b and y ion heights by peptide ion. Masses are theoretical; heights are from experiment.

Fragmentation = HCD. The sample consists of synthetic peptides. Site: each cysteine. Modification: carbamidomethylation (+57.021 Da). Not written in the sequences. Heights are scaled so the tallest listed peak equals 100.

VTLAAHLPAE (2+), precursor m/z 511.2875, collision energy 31
148.060   48 "y(1)+"
201.123   100 "b(2)+"
219.098   11 "y(2)+"
316.150   51 "y(3)+"
353.716   6 "b(7)++"
385.245   5 "b(4)+"
411.229   17 "y(8)++"
429.234   23 "y(4)+"
461.753   4 "y(9)++"
566.293   12 "y(5)+"
593.341   19 "b(6)+"
637.330   19 "y(6)+"
706.425   27 "b(7)+"
708.367   57 "y(7)+"
821.452   73 "y(8)+"
874.515   11 "b(9)+"
922.499   34 "y(9)+"

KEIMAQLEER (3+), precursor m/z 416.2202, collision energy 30
175.119   30 "y(1)+"
251.638   2 "b(4)++"
258.145   13 "b(2)+"
273.648   6 "y(4)++"
287.157   5 "b(5)++"
304.162   55 "y(2)+"
371.229   46 "b(3)+"
433.204   96 "y(3)+"
502.269   51 "b(4)+"
546.288   100 "y(4)+"
573.307   40 "b(5)+"
674.347   14 "y(5)+"
701.365   24 "b(6)+"
745.384   7 "y(6)+"
814.449   2 "b(7)+"

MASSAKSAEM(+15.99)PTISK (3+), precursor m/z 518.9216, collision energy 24
147.113   2 "y(1)+"
203.085   21 "b(2)+"
234.145   3 "y(2)+"
290.117   2 "b(3)+"
545.329   8 "y(5)+"
554.289   3 "y(10)++"
589.808   5 "y(11)++"
633.324   11 "y(12)++"
676.840   100 "y(13)++"
692.365   2 "y(6)+"
712.359   58 "y(14)++"
979.477   4 "y(9)+"

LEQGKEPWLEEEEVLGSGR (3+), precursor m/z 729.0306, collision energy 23
232.140   8 "y(2)+"
243.134   29 "b(2)+"
319.172   15 "y(3)+"
371.193   9 "b(3)+"
376.194   100 "y(4)+"
428.214   2 "b(4)+"
484.745   9 "b(8)++"
488.241   2 "y(9)++"
489.278   63 "y(5)+"
541.287   13 "b(9)++"
552.762   3 "y(10)++"
556.309   5 "b(5)+"
588.346   35 "y(6)+"
605.809   13 "b(10)++"
609.304   2 "y(11)++"
670.330   17 "b(11)++"
685.352   14 "b(6)+"
717.389   30 "y(7)+"
734.851   20 "b(12)++"
750.870   5 "y(13)++"
782.404   2 "b(7)+"
799.373   48 "b(13)++"
815.391   2 "y(14)++"
846.432   25 "y(8)+"
848.907   32 "b(14)++"
879.439   1 "y(15)++"
905.449   20 "b(15)++"
907.950   17 "y(16)++"
933.960   4 "b(16)++"
968.484   17 "b(8)+"
971.979   36 "y(17)++"
975.474   22 "y(9)+"
977.476   3 "b(17)++"
1036.500   5 "y(18)++"
1081.568   15 "b(9)+"
1104.517   18 "y(10)+"
1210.610   8 "b(10)+"
1217.601   4 "y(11)+"
1339.653   3 "b(11)+"
1468.695   1 "b(12)+"
1500.733   1 "y(13)+"

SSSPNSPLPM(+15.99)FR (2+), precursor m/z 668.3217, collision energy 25
175.071   1 "b(2)+"
175.119   2 "y(1)+"
262.103   1 "b(3)+"
322.187   2 "y(2)+"
388.710   2 "y(6)++"
432.226   2 "y(7)++"
469.223   1 "y(3)+"
473.199   2 "b(5)+"
537.774   100 "y(9)++"
560.231   9 "b(6)+"
566.276   28 "y(4)+"
581.290   36 "y(10)++"
624.806   2 "y(11)++"
679.360   3 "y(5)+"
770.368   7 "b(8)+"
776.412   47 "y(6)+"
863.444   15 "y(7)+"
977.487   5 "y(8)+"
1074.540   12 "y(9)+"
1161.572   1 "y(10)+"

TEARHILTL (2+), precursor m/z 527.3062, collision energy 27
132.102   8 "y(1)+"
231.098   11 "b(2)+"
233.150   80 "y(2)+"
298.151   10 "b(5)++"
346.234   10 "y(3)+"
354.693   71 "b(6)++"
411.235   100 "b(7)++"
412.261   9 "y(7)++"
458.236   7 "b(4)+"
461.759   75 "b(8)++"
476.782   3 "y(8)++"
595.295   64 "b(5)+"
708.379   70 "b(6)+"
752.478   3 "y(6)+"
821.463   76 "b(7)+"
823.515   17 "y(7)+"
922.510   5 "b(8)+"
952.557   2 "y(8)+"

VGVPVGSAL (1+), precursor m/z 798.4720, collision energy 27
256.166   2 "b(3)+"
347.193   2 "y(4)+"
353.218   9 "b(4)+"
446.261   1 "y(5)+"
452.287   8 "b(5)+"
509.308   5 "b(6)+"
543.314   100 "y(6)+"
596.340   5 "b(7)+"
642.382   5 "y(7)+"
667.377   8 "b(8)+"

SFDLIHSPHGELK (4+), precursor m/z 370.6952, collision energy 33
147.113   89 "y(1)+"
235.108   56 "b(2)+"
260.197   85 "y(2)+"
292.164   22 "y(5)++"
302.159   22 "y(8)+++"
339.854   4 "y(9)+++"
340.690   11 "y(6)++"
350.135   30 "b(3)+"
377.549   4 "y(10)+++"
384.206   11 "y(7)++"
400.701   15 "b(7)++"
446.261   81 "y(4)+"
452.735   78 "y(8)++"
509.277   11 "y(9)++"
565.819   4 "y(10)++"
583.320   59 "y(5)+"
623.333   7 "y(11)++"
680.373   100 "y(6)+"
767.405   70 "y(7)+"
904.464   22 "y(8)+"

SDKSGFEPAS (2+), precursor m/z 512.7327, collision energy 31
106.050   17 "y(1)+"
177.087   8 "y(2)+"
203.066   11 "b(2)+"
274.140   100 "y(3)+"
311.645   1 "b(6)++"
331.161   7 "b(3)+"
376.167   17 "b(7)++"
403.182   2 "y(4)+"
418.193   5 "b(4)+"
424.693   35 "b(8)++"
460.211   6 "b(9)++"
475.215   4 "b(5)+"
622.283   21 "b(6)+"
751.326   97 "b(7)+"
822.399   6 "y(8)+"
919.416   8 "b(9)+"
937.426   1 "y(9)+"

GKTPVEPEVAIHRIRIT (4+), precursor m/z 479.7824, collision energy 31
120.066   3 "y(1)+"
186.124   7 "b(2)+"
242.150   2 "b(5)++"
287.171   4 "b(3)+"
306.671   2 "b(6)++"
355.198   2 "b(7)++"
384.224   12 "b(4)+"
398.251   2 "y(6)++"
435.598   58 "y(11)+++"
454.793   4 "y(7)++"
483.293   15 "b(5)+"
490.312   19 "y(8)++"
539.846   39 "y(9)++"
543.986   2 "y(14)+++"
604.367   28 "y(10)++"
612.335   6 "b(6)+"
652.893   100 "y(11)++"
717.415   7 "y(12)++"

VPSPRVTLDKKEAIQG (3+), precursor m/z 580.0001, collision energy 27
197.128   22 "b(2)+"
204.098   22 "y(2)+"
387.229   11 "y(7)++"
444.743   28 "y(8)++"
727.920   17 "y(13)++"
767.951   56 "b(14)++"
771.436   50 "y(14)++"
773.452   6 "y(7)+"
819.962   100 "y(15)++"
965.541   11 "b(9)+"

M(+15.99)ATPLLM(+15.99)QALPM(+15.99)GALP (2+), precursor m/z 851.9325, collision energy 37
116.071   67 "y(1)+"
219.080   100 "b(2)+"
229.155   30 "y(2)+"
320.127   39 "b(3)+"
530.264   15 "b(5)+"
601.301   15 "y(6)+"
643.348   30 "b(6)+"
790.384   15 "b(7)+"
918.442   7 "b(8)+"
989.479   28 "b(9)+"
1102.563   20 "b(10)+"

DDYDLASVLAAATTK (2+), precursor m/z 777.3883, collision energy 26
147.113   3 "y(1)+"
231.061   19 "b(2)+"
248.160   6 "y(2)+"
349.208   18 "y(3)+"
394.124   20 "b(3)+"
420.245   21 "y(4)+"
491.282   25 "y(5)+"
509.151   71 "b(4)+"
562.320   37 "y(6)+"
622.235   35 "b(5)+"
662.361   3 "y(13)++"
675.404   59 "y(7)+"
693.273   30 "b(6)+"
774.472   28 "y(8)+"
780.305   8 "b(7)+"
861.504   93 "y(9)+"
879.373   4 "b(8)+"
932.541   100 "y(10)+"
992.457   4 "b(9)+"
1045.625   23 "y(11)+"
1063.494   3 "b(10)+"
1134.531   2 "b(11)+"
1160.652   22 "y(12)+"
1323.715   3 "y(13)+"